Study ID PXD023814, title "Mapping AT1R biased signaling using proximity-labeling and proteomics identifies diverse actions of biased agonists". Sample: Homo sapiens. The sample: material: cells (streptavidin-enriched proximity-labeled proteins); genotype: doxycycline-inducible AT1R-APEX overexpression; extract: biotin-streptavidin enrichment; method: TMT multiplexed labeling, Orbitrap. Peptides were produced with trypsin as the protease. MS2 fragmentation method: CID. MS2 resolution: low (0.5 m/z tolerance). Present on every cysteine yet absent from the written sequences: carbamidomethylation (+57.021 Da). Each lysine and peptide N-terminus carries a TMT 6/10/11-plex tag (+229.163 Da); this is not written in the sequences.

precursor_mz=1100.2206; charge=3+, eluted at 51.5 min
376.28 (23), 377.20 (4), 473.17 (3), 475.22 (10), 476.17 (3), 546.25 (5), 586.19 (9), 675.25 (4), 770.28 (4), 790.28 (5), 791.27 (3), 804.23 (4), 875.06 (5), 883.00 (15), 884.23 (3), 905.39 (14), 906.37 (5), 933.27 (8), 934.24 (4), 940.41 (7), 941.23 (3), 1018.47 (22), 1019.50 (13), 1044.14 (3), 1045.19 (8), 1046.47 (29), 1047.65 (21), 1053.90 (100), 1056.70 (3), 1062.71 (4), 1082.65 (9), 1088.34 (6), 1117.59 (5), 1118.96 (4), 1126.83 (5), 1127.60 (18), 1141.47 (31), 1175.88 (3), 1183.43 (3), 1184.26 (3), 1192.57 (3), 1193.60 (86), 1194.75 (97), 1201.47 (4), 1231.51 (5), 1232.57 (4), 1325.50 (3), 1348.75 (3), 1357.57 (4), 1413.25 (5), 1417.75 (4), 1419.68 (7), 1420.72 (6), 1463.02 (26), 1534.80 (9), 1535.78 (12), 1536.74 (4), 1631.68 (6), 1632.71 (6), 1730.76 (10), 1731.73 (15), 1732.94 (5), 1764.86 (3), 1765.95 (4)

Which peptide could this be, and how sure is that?
QDLPSYLFPEDPSYDANVIDDEAVK
Assignment confidence: very high, 99%

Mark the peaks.
376.28 = y1; 377.20 = y1 13C; 473.17 = b2; 475.22 = y2; 476.17 = y2 13C; 546.25 = y3; 586.19 = b3; 675.25 = y4; 770.28 = b5; 790.28 = y5; 791.27 = y5 13C; 883.00 = y14(2+); 905.39 = y6; 906.37 = y6 13C; 933.27 = b6; 934.24 = b6 13C; 940.41 = y15(2+); 1018.47 = y7; 1019.50 = y7 13C; 1046.47 = b7; 1047.65 = b7 13C; 1053.90 = y17(2+); 1082.65 = b17-H2O(2+); 1117.59 = y8; 1141.47 = b18(2+); 1183.43 = y19(2+); 1193.60 = b8; 1231.51 = y9; 1232.57 = y9 13C; 1357.57 = y22(2+); 1417.75 = y11; 1419.68 = b10; 1420.72 = b10 13C; 1534.80 = b11; 1631.68 = b12; 1632.71 = b12 13C; 1764.86 = y14; 1765.95 = y14 13C

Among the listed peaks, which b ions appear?
b2, b3, b5, b6, b7, b8, b10, b11, b12 and b18.